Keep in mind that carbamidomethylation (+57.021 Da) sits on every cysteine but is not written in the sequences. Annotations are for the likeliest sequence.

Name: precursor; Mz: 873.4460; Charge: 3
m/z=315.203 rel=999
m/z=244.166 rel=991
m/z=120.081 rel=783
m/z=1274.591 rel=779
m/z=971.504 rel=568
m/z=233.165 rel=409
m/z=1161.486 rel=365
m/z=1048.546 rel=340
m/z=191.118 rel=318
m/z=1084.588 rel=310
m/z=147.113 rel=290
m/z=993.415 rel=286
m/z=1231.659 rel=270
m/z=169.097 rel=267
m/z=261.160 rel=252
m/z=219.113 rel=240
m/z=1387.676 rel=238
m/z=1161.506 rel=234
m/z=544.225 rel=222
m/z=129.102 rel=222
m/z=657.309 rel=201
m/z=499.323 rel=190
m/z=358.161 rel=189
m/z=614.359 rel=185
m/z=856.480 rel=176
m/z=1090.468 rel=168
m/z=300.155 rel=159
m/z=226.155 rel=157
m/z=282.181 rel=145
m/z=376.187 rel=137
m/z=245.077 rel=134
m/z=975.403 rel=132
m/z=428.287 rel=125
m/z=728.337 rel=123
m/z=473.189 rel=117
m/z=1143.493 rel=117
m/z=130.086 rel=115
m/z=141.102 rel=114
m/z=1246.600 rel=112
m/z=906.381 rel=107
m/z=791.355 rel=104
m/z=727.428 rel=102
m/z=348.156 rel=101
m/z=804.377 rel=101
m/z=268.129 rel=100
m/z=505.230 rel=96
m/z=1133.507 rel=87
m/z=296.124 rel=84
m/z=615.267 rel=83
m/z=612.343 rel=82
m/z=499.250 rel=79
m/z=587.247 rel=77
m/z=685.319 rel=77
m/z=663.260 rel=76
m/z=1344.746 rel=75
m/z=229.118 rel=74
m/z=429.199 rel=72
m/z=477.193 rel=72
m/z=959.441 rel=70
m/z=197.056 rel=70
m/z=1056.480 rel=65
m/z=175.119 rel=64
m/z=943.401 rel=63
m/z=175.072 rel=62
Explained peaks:
120.081 imm. F
129.102 y1-H2O
130.086 y1-NH3
141.102 internal PA-CO
147.113 y1
169.097 internal PA
191.118 a2
219.113 b2
226.155 y2-H2O
229.118 internal ID
233.165 internal IF-CO
244.166 y2
245.077 internal DE
261.160 internal IF
282.181 internal PAI
300.155 internal LDA
315.203 y3
348.156 b3
358.161 internal IDE
376.187 internal FID
428.287 y4
429.199 internal ELDA
473.189 internal DELD
477.193 b4
499.323 y5
505.230 internal FIDE
663.260 b6
727.428 y7
791.355 b7
856.480 y8
906.381 b8
971.504 y9
975.403 b9-H2O
993.415 b9
1084.588 y10
1090.468 b10
1133.507 a11
1143.493 b11-H2O
1161.506 b11
1231.659 y11
1246.600 a12
1274.591 b12
1344.746 y12
1387.676 b13
Rank 1: AFEEADKN(+0.98)SPAIIFIDELDAIAPK
How sure: 99%
Next best: n/a
PTMs: deamidation on N8 | Mass error: -0.1 ppm | Residues whose order the peaks leave open: A1-F2, A5-D6, L18-D19

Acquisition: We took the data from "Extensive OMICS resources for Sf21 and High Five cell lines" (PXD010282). Species listed for the study: Spodoptera frugiperda and Trichoplusia ni. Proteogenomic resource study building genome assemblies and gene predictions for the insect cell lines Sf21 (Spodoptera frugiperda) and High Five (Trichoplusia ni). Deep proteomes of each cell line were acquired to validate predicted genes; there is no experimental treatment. Sample conditions: strain: Sf21; material: cells; extract: tryptic peptides, high pH reversed-phase prefractionated; method: MaxQuant Andromeda peak list, HCD FTMS. Digested with trypsin. These are deconvoluted peaks, so an ion of higher charge, the precursor included, can appear at its 1+ m/z.